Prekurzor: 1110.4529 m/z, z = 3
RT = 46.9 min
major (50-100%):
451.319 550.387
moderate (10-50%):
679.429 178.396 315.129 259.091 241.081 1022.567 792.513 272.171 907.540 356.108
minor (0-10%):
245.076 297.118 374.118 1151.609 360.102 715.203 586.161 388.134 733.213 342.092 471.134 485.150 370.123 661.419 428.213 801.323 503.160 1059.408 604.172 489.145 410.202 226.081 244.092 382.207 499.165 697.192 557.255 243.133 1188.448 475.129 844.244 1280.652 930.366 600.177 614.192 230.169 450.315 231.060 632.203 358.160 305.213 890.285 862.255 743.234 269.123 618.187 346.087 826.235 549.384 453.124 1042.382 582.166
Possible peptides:
- ENAIEDEEEEEEEDDDEEEDDLEVK[TMTpro] [99%]
Modifications: a TMTpro tag on K25 | Chemical formula: C127[13C]7H202N28[15N]2O68 | Monoisotopic mass: 3328.3446 Da | Mass error: -2.3 ppm | Intensity explained: 76% | Backbone bonds with an ion: 16 of 24 | From protein: Protein disulfide-isomerase A4 (PDIA4, P13667) | Protein positions: 35-59 | Protein's organism: Homo sapiens
Marked peaks:
  451.319 y(1)
  550.387 y(2)
  679.429 y(3)
  315.129 b(3)
  259.091 int EE
  241.081 int EE-18
  1022.567 y(6)
  792.513 y(4)
  907.540 y(5)
  356.108 int EDE-18
  245.076 int ED
  297.118 b(3)-18
  374.118 int EDE
  1151.609 y(7)
  360.102 int EDD
  388.134 int EEE
  342.092 int EDD-18
  370.123 int EEE-18
  661.419 y(3)-18
  428.213 b(4)
  801.323 b(7)
  503.160 int EDEE
  1059.408 b(9)
  489.145 int EEDD
  410.202 b(4)-18
  226.081 b(2)-18
  244.092 b(2)
  557.255 b(5)
  243.133 int IE
  1188.448 b(10)
  475.129 int EDDD
  1280.652 y(8)
  930.366 b(8)
  231.060 int DD
  358.160 int IED
  305.213 tag ion
  346.087 int DDD
  1042.382 b(9)-17

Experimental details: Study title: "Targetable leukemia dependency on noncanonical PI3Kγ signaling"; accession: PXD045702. Biological source: Homo sapiens. Experimental condition: extract: phosphopeptide enrichment (Fe-NTA). Enzyme used for proteolysis: trypsin. Run on Orbitrap Fusion Lumos, fragmented with HCD.